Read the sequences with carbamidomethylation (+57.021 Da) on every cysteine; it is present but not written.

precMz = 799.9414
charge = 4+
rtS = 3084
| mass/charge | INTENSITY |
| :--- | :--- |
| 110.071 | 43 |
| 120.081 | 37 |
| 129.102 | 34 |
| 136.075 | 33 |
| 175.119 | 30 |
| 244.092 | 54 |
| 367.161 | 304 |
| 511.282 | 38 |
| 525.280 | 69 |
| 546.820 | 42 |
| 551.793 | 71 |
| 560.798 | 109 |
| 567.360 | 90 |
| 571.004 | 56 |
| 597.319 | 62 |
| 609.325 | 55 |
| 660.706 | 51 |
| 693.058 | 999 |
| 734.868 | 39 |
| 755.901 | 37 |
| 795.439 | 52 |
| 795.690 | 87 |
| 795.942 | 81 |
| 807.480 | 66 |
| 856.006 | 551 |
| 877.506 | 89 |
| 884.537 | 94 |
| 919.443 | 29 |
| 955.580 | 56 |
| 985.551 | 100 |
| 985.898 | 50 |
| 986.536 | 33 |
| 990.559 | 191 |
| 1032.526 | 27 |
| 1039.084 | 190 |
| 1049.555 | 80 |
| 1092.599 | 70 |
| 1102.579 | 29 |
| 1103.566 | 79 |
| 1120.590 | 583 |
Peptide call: QDPVRPWGLAPPGDPPPTLLHAGFLPPVVR
Certainty: probable
Modified residues: none; Theoretical neutral mass: 3195.7346 Da; Mass error: +0.6 ppm; Share of listed intensity explained: 90%; Bond coverage: 11 of 29
Matched peaks: 110.071 immonium H; 120.081 immonium F; 175.119 y1; 244.092 b2; 367.161 int PPGD; 525.280 b9 2+; 546.820 y10 2+; 551.793 b10-H2O 2+; 560.798 b10 2+; 567.360 y5; 571.004 y16 3+; 609.325 b11 2+; 660.706 y19 3+; 693.058 y20 3+; 734.868 b14-H2O 2+; 795.439 precursor-H2O 4+; 795.690 precursor-NH3 4+; 795.942 precursor-NH3 4+ 13C; 807.480 y15 2+; 856.006 y16 2+; 884.537 y8; 919.443 b8-NH3; 955.580 y9; 990.559 y19 2+; 1032.526 b9-NH3; 1039.084 y20 2+; 1049.555 b9; 1092.599 a10; 1102.579 b10-H2O; 1103.566 b10-NH3; 1120.590 b10

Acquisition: Recorded for this sample: run type: standard. These are HCD spectra. Source: synthetic peptides.